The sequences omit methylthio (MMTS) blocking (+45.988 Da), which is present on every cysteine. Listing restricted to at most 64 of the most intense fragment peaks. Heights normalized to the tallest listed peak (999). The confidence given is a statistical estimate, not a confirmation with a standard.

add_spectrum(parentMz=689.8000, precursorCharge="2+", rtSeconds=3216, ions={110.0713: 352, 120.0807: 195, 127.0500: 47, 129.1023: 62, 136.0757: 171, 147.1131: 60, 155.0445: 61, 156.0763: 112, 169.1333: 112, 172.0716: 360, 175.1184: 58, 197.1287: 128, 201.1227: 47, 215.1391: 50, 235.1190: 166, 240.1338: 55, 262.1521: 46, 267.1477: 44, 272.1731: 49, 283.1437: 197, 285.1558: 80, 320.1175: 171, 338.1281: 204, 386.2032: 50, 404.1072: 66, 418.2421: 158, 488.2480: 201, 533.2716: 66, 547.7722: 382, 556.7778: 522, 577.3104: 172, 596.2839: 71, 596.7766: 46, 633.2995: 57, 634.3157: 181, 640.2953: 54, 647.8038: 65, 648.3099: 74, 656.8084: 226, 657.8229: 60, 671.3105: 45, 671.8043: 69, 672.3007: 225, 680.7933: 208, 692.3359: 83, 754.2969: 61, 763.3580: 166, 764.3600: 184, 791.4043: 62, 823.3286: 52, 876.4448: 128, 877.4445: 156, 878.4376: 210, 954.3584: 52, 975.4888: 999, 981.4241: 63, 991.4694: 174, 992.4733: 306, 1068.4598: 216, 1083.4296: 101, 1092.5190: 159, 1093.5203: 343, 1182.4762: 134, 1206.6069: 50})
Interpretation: FYSGGLAYCHSK
Probability: 80%
Other possibilities: PVVEMDGDEMTR (5%)
What each peak is for the first candidate:
110.0713: immonium H
120.0807: immonium F
129.1023: y1-H2O
136.0757: immonium Y
147.1131: y1
283.1437: a2
680.7933: precursor-H2O++
754.2969: y6
981.4241: y9
1068.4598: y10

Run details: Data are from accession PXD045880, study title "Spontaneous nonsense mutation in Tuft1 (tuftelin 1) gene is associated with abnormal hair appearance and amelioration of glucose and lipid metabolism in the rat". Material from Rattus norvegicus was analysed. Liver powder solubilised in 1% SDS, reduced with TCEP, alkylated with MMTS, SP4 cleanup, Lys-C/trypsin digestion, C18 desalting; 50 cm C18 nanoLC, 120 min gradient, Orbitrap Exploris 480 DDA with FAIMS (-40/-60 V). Sample details: strain: BXH6 recombinant inbred; material: liver; genotype: Tuft1 nonsense mutant. Peptides were produced with trypsin as the protease. Acquired on Orbitrap Exploris 480 with HCD.